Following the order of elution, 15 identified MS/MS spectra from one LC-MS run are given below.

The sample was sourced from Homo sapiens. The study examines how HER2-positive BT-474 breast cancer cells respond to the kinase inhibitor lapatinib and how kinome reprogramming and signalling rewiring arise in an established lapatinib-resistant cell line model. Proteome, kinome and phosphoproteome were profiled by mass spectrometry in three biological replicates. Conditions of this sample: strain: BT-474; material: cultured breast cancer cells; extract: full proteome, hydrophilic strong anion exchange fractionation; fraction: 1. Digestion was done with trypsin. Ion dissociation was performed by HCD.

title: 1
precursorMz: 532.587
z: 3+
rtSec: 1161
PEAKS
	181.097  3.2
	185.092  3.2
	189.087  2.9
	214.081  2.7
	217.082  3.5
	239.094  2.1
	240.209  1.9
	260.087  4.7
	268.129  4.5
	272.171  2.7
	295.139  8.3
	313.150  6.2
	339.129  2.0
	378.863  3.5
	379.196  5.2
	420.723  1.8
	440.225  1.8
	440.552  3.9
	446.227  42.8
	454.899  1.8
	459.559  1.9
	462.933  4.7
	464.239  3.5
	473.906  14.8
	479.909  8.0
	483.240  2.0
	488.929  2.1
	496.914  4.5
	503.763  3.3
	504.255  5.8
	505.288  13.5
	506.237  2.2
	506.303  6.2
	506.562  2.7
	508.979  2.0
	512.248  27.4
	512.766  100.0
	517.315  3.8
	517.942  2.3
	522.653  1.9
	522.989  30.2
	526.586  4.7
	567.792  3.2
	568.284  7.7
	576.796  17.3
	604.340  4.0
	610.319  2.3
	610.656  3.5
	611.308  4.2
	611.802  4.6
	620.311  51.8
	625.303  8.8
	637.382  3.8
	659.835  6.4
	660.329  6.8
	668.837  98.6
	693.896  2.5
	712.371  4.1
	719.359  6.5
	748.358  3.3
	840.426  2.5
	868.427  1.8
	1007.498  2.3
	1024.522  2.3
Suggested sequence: [Carbamyl]-DTPSQPSSTSHRPR, probability 0.99
Modifications: carbamylation on the N-terminus; Molecular formula: C63H102N24O25; Backbone bonds with an ion: 8 of 13; Protein's organism: Homo sapiens; Order taken from the database: S8-R12, P13-R14
Peak identities:
ion	m/z
int(PS)	185.092
int(ST)	189.087
b2	260.087
y2	272.171
int(PSQ-H2O)	295.139
int(PSQ)	313.150
b3-H2O	339.129
y7^2	420.723
y12^3	446.227
y8^2	464.239
y13^3	479.909
y9-H2O^2	503.763
y9-NH3^2	504.255
y9^2	512.766
precursor-H2O^3	526.586
y10-H2O^2	567.792
y10-NH3^2	568.284
y10^2	576.796
y11-H2O^2	611.308
y11-NH3^2	611.802
y11^2	620.311
y12-H2O^2	659.835
y12-NH3^2	660.329
y12^2	668.837
y13^2	719.359
y9-NH3	1007.498
y9	1024.522

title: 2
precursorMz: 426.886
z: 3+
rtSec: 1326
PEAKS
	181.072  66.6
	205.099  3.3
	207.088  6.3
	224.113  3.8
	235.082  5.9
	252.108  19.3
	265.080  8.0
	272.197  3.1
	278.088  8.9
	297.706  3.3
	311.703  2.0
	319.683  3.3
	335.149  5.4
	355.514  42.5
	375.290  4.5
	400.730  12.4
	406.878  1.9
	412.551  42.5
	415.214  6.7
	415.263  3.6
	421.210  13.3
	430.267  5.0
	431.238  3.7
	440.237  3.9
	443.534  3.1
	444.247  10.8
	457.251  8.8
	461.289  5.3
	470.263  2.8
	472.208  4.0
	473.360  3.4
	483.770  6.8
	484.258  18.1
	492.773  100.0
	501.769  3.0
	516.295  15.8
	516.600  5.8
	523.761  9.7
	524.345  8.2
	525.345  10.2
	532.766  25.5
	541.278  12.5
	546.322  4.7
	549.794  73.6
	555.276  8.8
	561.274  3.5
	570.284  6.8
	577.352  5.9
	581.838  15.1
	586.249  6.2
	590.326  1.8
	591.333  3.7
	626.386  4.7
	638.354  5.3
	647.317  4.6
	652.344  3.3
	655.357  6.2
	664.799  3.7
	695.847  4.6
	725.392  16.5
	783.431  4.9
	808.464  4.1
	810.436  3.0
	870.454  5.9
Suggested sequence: [Carbamyl]-HNPSQRPMLR, probability 0.99
Modifications: carbamylation on the N-terminus; Molecular formula: C52H87N21O15S; Backbone bonds with an ion: 5 of 9; Protein's organism: Homo sapiens; Order taken from the database: Q5-R6, P7-R10
Peak identities:
ion	m/z
b1	181.072
b2-NH3	278.088
y6^2	400.730
precursor-NH3^3	421.210
y7^2	444.247
y8-H2O^2	483.770
y8-NH3^2	484.258
y8^2	492.773
y4	516.295
y9-NH3^2	541.278
y9^2	549.794
y6-NH3	783.431
y7-NH3	870.454

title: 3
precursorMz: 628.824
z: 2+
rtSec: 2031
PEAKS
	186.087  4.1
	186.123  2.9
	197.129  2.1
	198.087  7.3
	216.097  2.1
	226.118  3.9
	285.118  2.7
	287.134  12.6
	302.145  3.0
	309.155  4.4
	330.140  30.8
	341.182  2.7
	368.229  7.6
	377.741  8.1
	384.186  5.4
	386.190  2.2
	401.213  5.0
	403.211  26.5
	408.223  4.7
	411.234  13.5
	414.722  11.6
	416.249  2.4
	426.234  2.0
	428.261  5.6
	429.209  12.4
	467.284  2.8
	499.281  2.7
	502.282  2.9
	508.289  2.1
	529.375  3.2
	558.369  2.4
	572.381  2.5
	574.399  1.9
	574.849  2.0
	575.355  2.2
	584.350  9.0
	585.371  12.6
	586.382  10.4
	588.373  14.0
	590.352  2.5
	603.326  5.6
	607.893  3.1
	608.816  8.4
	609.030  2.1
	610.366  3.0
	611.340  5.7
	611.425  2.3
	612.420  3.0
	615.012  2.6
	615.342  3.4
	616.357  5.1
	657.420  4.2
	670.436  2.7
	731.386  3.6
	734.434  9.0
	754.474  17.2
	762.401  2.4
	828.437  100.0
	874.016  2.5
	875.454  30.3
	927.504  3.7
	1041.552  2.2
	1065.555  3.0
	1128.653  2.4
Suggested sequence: [Carbamyl]-TANVPQTVPMR, probability 0.99
Modifications: carbamylation on the N-terminus; Molecular formula: C52H89N17O17S; Backbone bonds with an ion: 7 of 10; Protein's organism: Homo sapiens; Order taken from the database: T1-A2, P9-R11
Peak identities:
ion	m/z
int(AN)	186.087
int(VP)	197.129
b2-H2O	198.087
b2	216.097
int(PQ)	226.118
a3	302.145
b3	330.140
a4	401.213
y3	403.211
y7^2	414.722
int(VPQT)	426.234
b4	429.209
y4	502.282
y5	603.326
y6	731.386
y7	828.437
y8	927.504
y9	1041.552

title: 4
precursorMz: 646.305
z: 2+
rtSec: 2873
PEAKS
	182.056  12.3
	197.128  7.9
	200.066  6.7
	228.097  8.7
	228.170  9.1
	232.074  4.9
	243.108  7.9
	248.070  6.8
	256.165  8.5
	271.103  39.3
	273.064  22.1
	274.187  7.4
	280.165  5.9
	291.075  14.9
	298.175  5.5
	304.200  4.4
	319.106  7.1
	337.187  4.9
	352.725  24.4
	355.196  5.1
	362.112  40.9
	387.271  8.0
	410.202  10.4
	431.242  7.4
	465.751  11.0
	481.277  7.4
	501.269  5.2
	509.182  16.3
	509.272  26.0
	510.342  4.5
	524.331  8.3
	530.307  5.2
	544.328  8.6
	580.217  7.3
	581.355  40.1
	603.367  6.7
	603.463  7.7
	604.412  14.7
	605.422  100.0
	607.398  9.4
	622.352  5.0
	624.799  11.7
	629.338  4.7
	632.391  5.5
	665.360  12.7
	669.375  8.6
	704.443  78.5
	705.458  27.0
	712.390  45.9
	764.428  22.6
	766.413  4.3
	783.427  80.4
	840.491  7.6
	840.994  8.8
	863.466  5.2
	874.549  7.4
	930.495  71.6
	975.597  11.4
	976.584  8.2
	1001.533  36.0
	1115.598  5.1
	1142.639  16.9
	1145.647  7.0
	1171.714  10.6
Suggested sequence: [Carbamyl]-SC[Carbamidomethyl]AFAMGHLVR, probability 0.99
Modifications: carbamylation on the N-terminus and carbamidomethylation on C2; Molecular formula: C54H86N18O15S2; Backbone bonds with an ion: 8 of 10; Protein's organism: Homo sapiens; Order taken from the database: S1-C2, V10-R11
Peak identities:
ion	m/z
b2-H2O	273.064
y2	274.187
b2	291.075
b3	362.112
y3	387.271
y8^2	465.751
y9^2	501.269
b4	509.182
y4	524.331
b5	580.217
y5	581.355
y6	712.390
y7	783.427
y8	930.495
y9	1001.533

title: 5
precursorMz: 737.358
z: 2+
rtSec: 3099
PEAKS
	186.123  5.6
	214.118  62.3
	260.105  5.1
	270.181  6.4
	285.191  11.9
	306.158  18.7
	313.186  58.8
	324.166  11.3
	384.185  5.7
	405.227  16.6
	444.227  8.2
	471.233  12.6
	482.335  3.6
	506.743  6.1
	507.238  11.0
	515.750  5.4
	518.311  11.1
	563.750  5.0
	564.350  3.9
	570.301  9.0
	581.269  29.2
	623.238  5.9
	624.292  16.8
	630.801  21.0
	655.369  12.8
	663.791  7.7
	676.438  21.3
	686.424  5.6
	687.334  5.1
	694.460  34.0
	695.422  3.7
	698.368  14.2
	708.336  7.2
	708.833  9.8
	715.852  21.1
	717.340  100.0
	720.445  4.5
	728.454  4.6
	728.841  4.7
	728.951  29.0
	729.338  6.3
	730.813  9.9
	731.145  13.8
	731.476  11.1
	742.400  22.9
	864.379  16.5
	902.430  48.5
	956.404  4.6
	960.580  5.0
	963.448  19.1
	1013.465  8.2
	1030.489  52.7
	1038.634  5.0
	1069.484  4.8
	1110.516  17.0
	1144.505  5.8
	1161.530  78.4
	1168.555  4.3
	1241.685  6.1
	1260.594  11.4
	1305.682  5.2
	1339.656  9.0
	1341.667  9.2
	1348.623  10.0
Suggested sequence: [Carbamyl]-GLVMQC[Carbamidomethyl]SHLVMR, probability 0.99
Modifications: carbamylation on the N-terminus and carbamidomethylation on C6; Molecular formula: C60H104N20O17S3; Backbone bonds with an ion: 9 of 11; Protein's organism: Homo sapiens; Order taken from the database: G1-L2, M11-R12
Peak identities:
ion	m/z
a2	186.123
b2	214.118
int(MQ)	260.105
a3	285.191
y2	306.158
b3	313.186
y3	405.227
b4	444.227
y8-H2O^2	506.743
y8-NH3^2	507.238
y8^2	515.750
y4	518.311
y9^2	581.269
y10^2	630.801
y5	655.369
precursor-NH3^2	728.841
precursor-NH3^2 M+1	729.338
y6	742.400
y7	902.430
b8	956.404
y8-NH3	1013.465
y8	1030.489
b9	1069.484
y9-NH3	1144.505
y9	1161.530
b10	1168.555
y10	1260.594

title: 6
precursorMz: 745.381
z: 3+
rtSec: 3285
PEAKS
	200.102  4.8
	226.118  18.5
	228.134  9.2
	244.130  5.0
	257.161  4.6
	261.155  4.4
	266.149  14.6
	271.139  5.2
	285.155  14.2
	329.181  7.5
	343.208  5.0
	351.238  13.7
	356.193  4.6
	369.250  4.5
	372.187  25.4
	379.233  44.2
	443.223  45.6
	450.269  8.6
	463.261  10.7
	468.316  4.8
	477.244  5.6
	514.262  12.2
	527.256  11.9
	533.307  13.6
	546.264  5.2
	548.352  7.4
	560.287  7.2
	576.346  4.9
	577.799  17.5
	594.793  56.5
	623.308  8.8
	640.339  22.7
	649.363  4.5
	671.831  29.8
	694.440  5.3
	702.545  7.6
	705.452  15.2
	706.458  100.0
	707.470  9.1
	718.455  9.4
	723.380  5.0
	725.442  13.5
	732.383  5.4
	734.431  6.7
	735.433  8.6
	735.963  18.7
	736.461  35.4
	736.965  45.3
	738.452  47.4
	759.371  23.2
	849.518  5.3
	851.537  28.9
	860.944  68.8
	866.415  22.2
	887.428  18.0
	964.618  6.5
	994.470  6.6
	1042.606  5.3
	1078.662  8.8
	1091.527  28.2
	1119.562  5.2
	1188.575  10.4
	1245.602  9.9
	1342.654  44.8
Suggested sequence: [Carbamyl]-TVQAAPPALPGPPGAPVNMYSR, probability 0.90
Modifications: carbamylation on the N-terminus; Molecular formula: C99H156N28O29S; Backbone bonds with an ion: 10 of 21; Protein's organism: Homo sapiens; Order taken from the database: T1-V2, P6-L9, G14-A15, P16-R22
Peak identities:
ion	m/z
b2-H2O	226.118
b2	244.130
int(APP)	266.149
int(QAA)	271.139
b3	372.187
int(PPAL)	379.233
b4	443.223
int(PGPPGA)	477.244
b5	514.262
int(PPALPG)	533.307
y10^2	546.264
y11^2	594.793
y12^2	623.308
y13^2	671.831
y17^2	860.944
y7	866.415
y9	994.470
y10	1091.527
y11	1188.575
y12	1245.602
y13	1342.654

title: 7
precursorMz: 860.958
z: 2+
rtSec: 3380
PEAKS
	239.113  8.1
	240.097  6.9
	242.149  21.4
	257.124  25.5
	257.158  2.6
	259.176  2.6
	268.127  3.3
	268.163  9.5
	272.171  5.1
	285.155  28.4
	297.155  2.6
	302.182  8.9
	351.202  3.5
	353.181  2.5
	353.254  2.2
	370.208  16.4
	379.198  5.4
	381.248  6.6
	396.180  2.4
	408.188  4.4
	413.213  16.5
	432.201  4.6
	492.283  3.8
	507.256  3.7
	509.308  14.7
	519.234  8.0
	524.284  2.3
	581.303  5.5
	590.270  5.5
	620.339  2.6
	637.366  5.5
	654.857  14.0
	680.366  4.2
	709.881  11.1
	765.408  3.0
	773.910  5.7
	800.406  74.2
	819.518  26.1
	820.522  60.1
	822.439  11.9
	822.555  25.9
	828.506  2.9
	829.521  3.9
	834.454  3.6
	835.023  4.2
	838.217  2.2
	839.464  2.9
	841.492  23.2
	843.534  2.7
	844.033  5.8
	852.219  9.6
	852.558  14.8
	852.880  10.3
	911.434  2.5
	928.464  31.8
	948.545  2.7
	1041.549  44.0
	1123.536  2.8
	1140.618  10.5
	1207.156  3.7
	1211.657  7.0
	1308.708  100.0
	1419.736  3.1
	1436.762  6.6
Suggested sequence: [Carbamyl]-LQQPAVLQPLASC[Carbamidomethyl]PR, probability 0.99
Modifications: carbamylation on the N-terminus and carbamidomethylation on C13; Molecular formula: C74H125N23O22S; Backbone bonds with an ion: 11 of 14; Protein's organism: Homo sapiens; Order taken from the database: L1-Q2, P9-L10, P14-R15
Peak identities:
ion	m/z
int(LQ)	242.149
int(QQ)	257.124
a2	257.158
b2-NH3	268.127
int(PAV)	268.163
y2	272.171
b2	285.155
int(QPA)	297.155
int(PAVL)	381.248
b3	413.213
y3	432.201
int(PAVLQ)	509.308
y4	519.234
b5	581.303
y5	590.270
y12^2	654.857
b6	680.366
y13-H2O^2	709.881
y14-H2O^2	773.910
y7	800.406
y8-NH3	911.434
y8	928.464
y9	1041.549
y10	1140.618
y11	1211.657
y12	1308.708
y13-NH3	1419.736
y13	1436.762

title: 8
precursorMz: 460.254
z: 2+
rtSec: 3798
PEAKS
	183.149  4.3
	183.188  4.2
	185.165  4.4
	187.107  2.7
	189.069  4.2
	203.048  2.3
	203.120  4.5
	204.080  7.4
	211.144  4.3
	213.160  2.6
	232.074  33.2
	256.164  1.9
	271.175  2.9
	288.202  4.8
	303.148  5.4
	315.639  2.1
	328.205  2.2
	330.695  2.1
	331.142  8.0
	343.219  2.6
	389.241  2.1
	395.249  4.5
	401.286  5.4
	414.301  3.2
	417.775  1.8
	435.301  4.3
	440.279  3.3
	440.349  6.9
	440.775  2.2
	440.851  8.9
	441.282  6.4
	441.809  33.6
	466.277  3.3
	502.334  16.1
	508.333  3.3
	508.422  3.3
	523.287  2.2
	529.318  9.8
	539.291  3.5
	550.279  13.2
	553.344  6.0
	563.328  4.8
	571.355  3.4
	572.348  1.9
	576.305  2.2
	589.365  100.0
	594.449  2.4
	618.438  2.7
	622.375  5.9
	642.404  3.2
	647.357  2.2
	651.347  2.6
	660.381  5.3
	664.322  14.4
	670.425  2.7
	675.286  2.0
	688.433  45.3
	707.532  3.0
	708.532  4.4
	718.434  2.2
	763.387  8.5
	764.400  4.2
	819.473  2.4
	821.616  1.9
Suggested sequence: [Carbamyl]-GMVSTLLR, probability 0.99
Modifications: carbamylation on the N-terminus; Molecular formula: C38H70N12O12S; Backbone bonds with an ion: 6 of 7; Protein's organism: Homo sapiens; Order taken from the database: L7-R8
Peak identities:
ion	m/z
int(VS)	187.107
a2	204.080
b2	232.074
y2-NH3	271.175
y2	288.202
a3	303.148
b3	331.142
y3	401.286
y4	502.334
y5-H2O	571.355
y5	589.365
y6-H2O	670.425
y6	688.433
y7	819.473

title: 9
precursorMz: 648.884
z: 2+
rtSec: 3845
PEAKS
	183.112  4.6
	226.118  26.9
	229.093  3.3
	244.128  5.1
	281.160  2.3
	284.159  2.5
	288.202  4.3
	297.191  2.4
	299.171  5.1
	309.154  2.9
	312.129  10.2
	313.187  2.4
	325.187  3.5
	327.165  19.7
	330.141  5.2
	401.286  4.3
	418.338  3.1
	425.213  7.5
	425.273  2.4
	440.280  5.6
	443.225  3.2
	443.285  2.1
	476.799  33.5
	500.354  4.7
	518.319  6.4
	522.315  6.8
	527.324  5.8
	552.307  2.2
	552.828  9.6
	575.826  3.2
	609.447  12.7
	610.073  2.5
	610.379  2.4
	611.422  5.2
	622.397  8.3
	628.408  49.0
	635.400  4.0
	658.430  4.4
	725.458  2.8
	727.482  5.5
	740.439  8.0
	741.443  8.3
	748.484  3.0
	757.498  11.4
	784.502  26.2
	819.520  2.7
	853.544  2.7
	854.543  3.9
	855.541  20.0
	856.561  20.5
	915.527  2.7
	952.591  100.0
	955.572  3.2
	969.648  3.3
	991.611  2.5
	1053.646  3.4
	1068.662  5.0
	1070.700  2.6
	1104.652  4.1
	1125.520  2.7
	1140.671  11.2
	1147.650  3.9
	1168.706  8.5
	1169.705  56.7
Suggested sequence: [Carbamyl]-LSTPAGVQVILR, probability 0.99
Modifications: carbamylation on the N-terminus; Molecular formula: C57H101N17O17; Backbone bonds with an ion: 10 of 11; Protein's organism: Homo sapiens; Order taken from the database: L11-R12
Peak identities:
ion	m/z
b2-H2O	226.118
b2	244.128
y2	288.202
int(PAGV)	325.187
b3-H2O	327.165
y3	401.286
y9^2	476.799
y4	500.354
y10-H2O^2	518.319
y10^2	527.324
y5	628.408
y6	727.482
y7	784.502
y8	855.541
y9	952.591
y10	1053.646
y11	1140.671

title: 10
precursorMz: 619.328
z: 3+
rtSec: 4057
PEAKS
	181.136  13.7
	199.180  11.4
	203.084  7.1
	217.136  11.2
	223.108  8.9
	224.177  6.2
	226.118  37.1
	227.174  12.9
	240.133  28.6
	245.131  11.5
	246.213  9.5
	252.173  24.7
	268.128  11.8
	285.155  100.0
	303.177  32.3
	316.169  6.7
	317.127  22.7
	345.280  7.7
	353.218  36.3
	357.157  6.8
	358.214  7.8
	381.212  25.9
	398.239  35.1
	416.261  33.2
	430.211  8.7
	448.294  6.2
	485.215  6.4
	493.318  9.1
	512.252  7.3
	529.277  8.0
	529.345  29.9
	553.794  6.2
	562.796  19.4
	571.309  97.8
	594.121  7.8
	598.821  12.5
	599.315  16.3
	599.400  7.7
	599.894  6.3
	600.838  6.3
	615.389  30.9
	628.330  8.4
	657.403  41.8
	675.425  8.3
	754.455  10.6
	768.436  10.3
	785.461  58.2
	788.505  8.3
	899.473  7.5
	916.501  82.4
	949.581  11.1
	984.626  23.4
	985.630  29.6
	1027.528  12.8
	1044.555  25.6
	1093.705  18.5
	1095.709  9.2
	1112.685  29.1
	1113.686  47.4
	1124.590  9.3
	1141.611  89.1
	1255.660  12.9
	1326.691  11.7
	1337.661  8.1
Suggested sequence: [Carbamyl]-QLIMANPQMQQLIQR with an M+1 precursor, probability 0.90
Modifications: carbamylation on the N-terminus; Molecular formula: C78H135N25O23S2; Backbone bonds with an ion: 12 of 14; Order taken from the database: Q1-L2, Q14-R15
Peak identities:
ion	m/z
int(LI-CO)	199.180
int(MA)	203.084
int(IM-CO)	217.136
int(PQ)	226.118
int(LI)	227.174
int(IM)	245.131
b2-NH3	268.128
b2	285.155
y2	303.177
int(IMA)	316.169
int(MAN)	317.127
int(PQM)	357.157
int(LIM)	358.214
b3-NH3	381.212
b3	398.239
y3	416.261
int(IMAN)	430.211
int(PQMQ)	485.215
b4-NH3	512.252
b4	529.277
y4	529.345
y9-NH3^2	562.796
y9^2	571.309
y10^2	628.330
y5	657.403
y6-NH3	768.436
y6	785.461
y7-NH3	899.473
y7	916.501
y8-NH3	1027.528
y8	1044.555
y9-NH3	1124.590
y9	1141.611
y10	1255.660
y11	1326.691

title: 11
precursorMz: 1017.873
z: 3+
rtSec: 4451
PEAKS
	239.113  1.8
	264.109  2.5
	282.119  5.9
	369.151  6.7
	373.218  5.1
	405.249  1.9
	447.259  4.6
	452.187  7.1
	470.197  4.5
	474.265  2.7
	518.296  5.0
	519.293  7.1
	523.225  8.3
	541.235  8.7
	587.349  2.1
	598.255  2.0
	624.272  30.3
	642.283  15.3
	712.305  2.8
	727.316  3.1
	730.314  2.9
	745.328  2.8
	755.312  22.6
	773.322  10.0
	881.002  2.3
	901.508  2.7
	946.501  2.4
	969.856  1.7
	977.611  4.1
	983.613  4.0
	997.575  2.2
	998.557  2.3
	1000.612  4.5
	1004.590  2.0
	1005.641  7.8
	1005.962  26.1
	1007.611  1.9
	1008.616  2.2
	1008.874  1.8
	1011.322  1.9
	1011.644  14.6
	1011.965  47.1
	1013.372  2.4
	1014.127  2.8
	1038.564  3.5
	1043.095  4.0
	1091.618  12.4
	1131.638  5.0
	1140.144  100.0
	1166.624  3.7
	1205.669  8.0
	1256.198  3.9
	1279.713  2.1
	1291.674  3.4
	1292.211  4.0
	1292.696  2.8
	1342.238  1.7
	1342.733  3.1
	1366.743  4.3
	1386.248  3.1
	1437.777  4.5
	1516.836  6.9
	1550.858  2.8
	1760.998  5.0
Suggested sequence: [Carbamyl]-THSTATMPPPINPILASLQHNSILTPTR, probability 0.99
Modifications: carbamylation on the N-terminus; Molecular formula: C133H219N39O41S; Backbone bonds with an ion: 20 of 27; Protein's organism: Homo sapiens; Order taken from the database: P10-N12, P13-I14, N21-I23, P26-R28
Peak identities:
ion	m/z
b2-H2O	264.109
b2	282.119
b3	369.151
y3	373.218
int(PPPI)	405.249
b4-H2O	452.187
b4	470.197
y4	474.265
int(PPPIN)	519.293
b5-H2O	523.225
b5	541.235
y5	587.349
b6-H2O	624.272
b6	642.283
a7	745.328
b7-H2O	755.312
b7	773.322
y16^2	881.002
y8	901.508
y27^3	969.856
y9	1038.564
y19^2	1043.095
y20^2	1091.618
y21-NH3^2	1131.638
y21^2	1140.144
y10	1166.624
y22^2	1205.669
y23^2	1256.198
y11	1279.713
y25^2	1342.238
y25^2 M+1	1342.733
y12	1366.743
y13	1437.777
y14	1550.858
y16	1760.998

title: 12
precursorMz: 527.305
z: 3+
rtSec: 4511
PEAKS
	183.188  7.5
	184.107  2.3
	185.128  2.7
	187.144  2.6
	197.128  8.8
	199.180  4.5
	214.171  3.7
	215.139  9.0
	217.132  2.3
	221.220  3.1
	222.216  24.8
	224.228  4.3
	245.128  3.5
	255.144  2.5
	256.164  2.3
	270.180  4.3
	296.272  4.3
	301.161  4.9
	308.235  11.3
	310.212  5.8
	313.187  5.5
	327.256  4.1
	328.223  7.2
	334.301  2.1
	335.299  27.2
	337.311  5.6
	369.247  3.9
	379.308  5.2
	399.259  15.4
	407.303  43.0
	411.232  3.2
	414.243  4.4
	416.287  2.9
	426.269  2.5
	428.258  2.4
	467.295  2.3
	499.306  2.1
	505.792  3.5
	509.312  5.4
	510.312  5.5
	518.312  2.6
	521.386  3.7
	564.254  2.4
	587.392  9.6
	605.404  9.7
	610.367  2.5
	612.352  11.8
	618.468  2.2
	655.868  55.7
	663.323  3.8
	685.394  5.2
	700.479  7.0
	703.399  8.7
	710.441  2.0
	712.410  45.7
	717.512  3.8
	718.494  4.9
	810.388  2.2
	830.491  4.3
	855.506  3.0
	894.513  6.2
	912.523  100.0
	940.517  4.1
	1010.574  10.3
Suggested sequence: [Carbamyl]-ILSGRPPLGFLNPR, probability 0.99
Modifications: carbamylation on the N-terminus; Molecular formula: C72H118N22O18; Backbone bonds with an ion: 4 of 13; Protein's organism: Homo sapiens; Order taken from the database: G4-R5, P6-R14
Peak identities:
ion	m/z
y2-NH3	255.144
b2	270.180
int(SGR)	301.161
int(LSGR)	414.243
y9^2	505.792
y11^2	612.352
y12^2	655.868
y13^2	712.410
y9	1010.574

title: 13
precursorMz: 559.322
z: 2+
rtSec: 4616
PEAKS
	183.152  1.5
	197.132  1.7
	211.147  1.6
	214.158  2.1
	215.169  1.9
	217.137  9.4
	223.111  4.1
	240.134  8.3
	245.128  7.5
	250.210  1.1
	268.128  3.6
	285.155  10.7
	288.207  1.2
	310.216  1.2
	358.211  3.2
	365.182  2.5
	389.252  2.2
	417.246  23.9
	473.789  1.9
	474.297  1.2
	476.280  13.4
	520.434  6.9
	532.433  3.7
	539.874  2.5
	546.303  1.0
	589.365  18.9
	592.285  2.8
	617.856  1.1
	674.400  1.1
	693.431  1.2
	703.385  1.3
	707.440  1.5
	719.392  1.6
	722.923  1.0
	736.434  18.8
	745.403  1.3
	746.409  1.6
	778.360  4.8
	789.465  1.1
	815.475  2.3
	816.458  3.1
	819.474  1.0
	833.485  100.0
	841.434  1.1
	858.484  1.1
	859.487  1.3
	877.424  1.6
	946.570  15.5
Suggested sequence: [Carbamyl]-QLPFLSTLR, probability 0.99
Modifications: carbamylation on the N-terminus; Molecular formula: C51H84N14O14; Backbone bonds with an ion: 6 of 8; Protein's organism: Homo sapiens; Order taken from the database: T7-R9
Peak identities:
ion	m/z
int(PF)	245.128
b2-NH3	268.128
b2	285.155
int(LPF)	358.211
b3-NH3	365.182
y3	389.252
y7^2	417.246
y8^2	473.789
y4	476.280
y5	589.365
y6	736.434
y7-H2O	815.475
y7-NH3	816.458
y7	833.485
y8	946.570

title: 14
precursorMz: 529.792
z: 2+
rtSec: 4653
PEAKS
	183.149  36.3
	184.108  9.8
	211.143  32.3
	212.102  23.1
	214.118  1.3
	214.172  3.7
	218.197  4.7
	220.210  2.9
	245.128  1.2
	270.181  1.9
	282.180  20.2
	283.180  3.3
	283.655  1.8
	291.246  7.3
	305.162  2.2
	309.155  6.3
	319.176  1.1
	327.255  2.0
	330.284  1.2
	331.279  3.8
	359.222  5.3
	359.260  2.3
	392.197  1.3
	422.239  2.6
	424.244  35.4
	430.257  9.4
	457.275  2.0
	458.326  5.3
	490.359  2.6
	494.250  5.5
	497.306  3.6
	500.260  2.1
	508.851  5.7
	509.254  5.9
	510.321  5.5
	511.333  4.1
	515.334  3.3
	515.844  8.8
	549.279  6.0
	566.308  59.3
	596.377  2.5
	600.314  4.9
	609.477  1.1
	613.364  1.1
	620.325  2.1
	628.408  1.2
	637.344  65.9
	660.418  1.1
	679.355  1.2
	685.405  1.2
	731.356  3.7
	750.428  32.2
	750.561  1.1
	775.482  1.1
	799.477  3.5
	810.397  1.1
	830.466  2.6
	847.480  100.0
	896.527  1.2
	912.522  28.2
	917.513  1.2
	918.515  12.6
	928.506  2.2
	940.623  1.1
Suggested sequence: [Carbamyl]-PAPLAPFFR, probability 0.99
Modifications: carbamylation on the N-terminus; Molecular formula: C52H75N13O11; Backbone bonds with an ion: 5 of 8; Protein's organism: Homo sapiens; Order taken from the database: P6-R9
Peak identities:
ion	m/z
int(PL-CO)	183.149
a2	184.108
int(PL)	211.143
b2	212.102
int(PF)	245.128
int(APL)	282.180
y4^2	283.655
y2-NH3	305.162
b3	309.155
y5^2	319.176
int(PFF)	392.197
b4	422.239
y7^2	424.244
y4-NH3	549.279
y4	566.308
y5	637.344
y6	750.428
y7	847.480
y8	918.515

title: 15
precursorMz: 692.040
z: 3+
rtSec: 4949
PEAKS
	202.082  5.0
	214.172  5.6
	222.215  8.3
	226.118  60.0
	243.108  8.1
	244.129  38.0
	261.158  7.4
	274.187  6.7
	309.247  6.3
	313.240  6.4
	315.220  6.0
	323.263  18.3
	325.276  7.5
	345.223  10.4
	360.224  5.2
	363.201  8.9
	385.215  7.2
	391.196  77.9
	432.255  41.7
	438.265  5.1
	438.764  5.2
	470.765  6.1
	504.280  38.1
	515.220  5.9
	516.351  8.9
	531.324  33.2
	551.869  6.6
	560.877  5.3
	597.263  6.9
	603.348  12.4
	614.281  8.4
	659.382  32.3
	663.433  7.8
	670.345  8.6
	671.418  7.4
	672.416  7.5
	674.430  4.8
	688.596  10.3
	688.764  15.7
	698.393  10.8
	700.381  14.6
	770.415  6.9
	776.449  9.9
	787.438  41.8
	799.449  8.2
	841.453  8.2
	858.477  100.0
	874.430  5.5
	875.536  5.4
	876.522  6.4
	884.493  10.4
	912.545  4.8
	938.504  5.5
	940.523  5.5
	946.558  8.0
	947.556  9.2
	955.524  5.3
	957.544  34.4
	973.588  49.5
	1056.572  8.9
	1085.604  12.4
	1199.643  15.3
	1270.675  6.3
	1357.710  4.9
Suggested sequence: [Carbamyl]-TVFLVNSANQVAQQVSAVR, probability 0.99
Modifications: carbamylation on the N-terminus; Molecular formula: C89H148N28O29; Backbone bonds with an ion: 16 of 18; Protein's organism: Homo sapiens; Order taken from the database: T1-V2, V18-R19
Peak identities:
ion	m/z
int(NS)	202.082
b2-H2O	226.118
int(NQ)	243.108
b2	244.129
int(FL)	261.158
y2	274.187
y3	345.223
int(VFL)	360.224
a3	363.201
y7-H2O^2	385.215
b3	391.196
y4	432.255
y9-NH3^2	470.765
b4	504.280
y5	531.324
b5	603.348
y6	659.382
y7-NH3	770.415
y7	787.438
y8-NH3	841.453
y8	858.477
y9-NH3	940.523
y9	957.544
y10	1085.604
y11	1199.643
y12	1270.675
y13	1357.710